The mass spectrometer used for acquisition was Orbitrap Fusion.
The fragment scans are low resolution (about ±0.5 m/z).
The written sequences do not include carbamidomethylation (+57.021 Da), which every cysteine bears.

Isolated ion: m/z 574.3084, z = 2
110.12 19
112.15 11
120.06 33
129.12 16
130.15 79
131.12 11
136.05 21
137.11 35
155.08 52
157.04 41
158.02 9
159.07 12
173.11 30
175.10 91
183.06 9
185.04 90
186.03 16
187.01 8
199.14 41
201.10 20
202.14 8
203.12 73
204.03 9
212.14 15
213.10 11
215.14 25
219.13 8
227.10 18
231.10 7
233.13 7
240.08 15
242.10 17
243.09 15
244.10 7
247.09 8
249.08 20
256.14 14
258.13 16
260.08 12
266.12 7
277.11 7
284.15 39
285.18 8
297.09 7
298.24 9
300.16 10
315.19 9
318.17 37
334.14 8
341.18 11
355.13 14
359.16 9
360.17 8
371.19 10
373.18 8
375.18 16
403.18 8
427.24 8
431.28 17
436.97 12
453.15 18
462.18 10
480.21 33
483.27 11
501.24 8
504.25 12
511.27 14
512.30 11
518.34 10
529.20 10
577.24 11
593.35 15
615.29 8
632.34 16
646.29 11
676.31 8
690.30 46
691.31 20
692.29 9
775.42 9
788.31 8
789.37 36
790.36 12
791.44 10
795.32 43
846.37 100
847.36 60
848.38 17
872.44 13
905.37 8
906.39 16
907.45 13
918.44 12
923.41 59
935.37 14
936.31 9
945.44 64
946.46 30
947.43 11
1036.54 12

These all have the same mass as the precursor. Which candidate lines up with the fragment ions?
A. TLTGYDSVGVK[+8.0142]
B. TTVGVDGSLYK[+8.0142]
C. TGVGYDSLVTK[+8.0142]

B = TTVGVDGSLYK[+8.0142]. b and y ion matches: 5 for A, 10 for B and 7 for C.

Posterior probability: 99%
Fragment matches: 136.05 (imm(Y)); 137.11 (y(1)-H2O); 155.08 (y(1)); 175.10 (a(2)); 185.04 (b(2)-H2O); 203.12 (b(2)); 284.15 (b(3)-H2O); 300.16 (y(2)-H2O); 318.17 (y(2)); 341.18 (b(4)-H2O); 359.16 (b(4)); 431.28 (y(3)); 501.24 (y(4)-NH3); 518.34 (y(4)); 690.30 (y(6)); 691.31 (y(6) M+1); 789.37 (y(7)); 790.36 (y(7) M+1); 846.37 (y(8)); 847.36 (y(8) M+1); 945.44 (y(9)); 946.46 (y(9) M+1)